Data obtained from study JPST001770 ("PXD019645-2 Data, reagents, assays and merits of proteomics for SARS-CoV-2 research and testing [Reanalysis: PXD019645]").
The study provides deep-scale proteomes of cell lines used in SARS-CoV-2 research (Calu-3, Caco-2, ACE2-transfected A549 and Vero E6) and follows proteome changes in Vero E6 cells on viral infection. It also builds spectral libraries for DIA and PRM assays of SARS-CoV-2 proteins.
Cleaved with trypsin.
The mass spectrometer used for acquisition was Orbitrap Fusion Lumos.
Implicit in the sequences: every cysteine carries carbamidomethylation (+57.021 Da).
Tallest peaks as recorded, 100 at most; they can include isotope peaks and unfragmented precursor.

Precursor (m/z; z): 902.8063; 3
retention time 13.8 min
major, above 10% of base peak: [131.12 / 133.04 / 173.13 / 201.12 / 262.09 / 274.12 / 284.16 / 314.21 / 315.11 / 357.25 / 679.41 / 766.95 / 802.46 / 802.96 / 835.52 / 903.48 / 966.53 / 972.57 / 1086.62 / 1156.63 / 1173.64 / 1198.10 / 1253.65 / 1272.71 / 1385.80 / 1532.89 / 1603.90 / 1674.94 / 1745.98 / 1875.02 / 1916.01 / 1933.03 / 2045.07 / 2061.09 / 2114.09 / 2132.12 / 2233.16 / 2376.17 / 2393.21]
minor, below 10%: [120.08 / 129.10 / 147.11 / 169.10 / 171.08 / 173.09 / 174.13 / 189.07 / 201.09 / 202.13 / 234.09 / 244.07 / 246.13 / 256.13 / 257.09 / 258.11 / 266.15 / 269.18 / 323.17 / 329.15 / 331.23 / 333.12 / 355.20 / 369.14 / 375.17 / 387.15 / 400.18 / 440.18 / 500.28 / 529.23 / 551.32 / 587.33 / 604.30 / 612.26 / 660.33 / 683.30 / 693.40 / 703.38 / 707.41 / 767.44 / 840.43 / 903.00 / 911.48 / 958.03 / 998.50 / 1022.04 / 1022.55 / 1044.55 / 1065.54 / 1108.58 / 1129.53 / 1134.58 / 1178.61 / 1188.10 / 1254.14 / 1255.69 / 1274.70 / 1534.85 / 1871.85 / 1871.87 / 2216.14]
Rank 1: SLLCTAEGEAAAFLVSNHRPPQPLK (near certain)
Mods: only the fixed ones | Monoisotopic mass: 2705.3959 Da | Mass error: +0.4 ppm | Matched intensity: 74% | Cleavages seen: 19 of 24 | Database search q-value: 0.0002 | Precursor neutral mass: 2705.397 Da
Fragment ions: 147.11 (y1); 357.25 (y3); 679.41 (y6); 835.52 (y7); 972.57 (y8); 1086.62 (y9); 1173.64 (y10); 587.33 (y10++); 1272.71 (y11); 1385.80 (y12); 693.40 (y12++); 1603.90 (y14); 1674.94 (y15); 1745.98 (y16); 1875.02 (y17); 966.53 (y18++); 2061.09 (y19); 2132.12 (y20); 2233.16 (y21); 2393.21 (y22); 1253.65 (y23++); 201.12 (b2); 314.21 (b3); 129.10 (y1-H2O); 1156.63 (y10-NH3); 1255.69 (y11-NH3); 1022.04 (y19-H2O++); 2114.09 (y20-H2O); 2216.14 (y21-NH3); 1108.58 (y21-NH3++); 2376.17 (y22-NH3); 1188.10 (y22-H2O++); 173.13 (a2); 173.09 (internal TA); 201.09 (internal AE); 234.09 (internal CT-CO); 244.07 (internal CT-H2O); 246.13 (internal LC-CO); 258.11 (internal AEG); 262.09 (internal CT); 274.12 (internal LC); 315.11 (internal CTA-H2O); 323.17 (internal PPQ); 329.15 (internal GEAA); 333.12 (internal CTA); 375.17 (internal LCT); 387.15 (internal AEGE); 120.08 (F immonium); 133.04 (C(cam) immonium); 174.13 (a2 iso1); 202.13 (b2 iso1)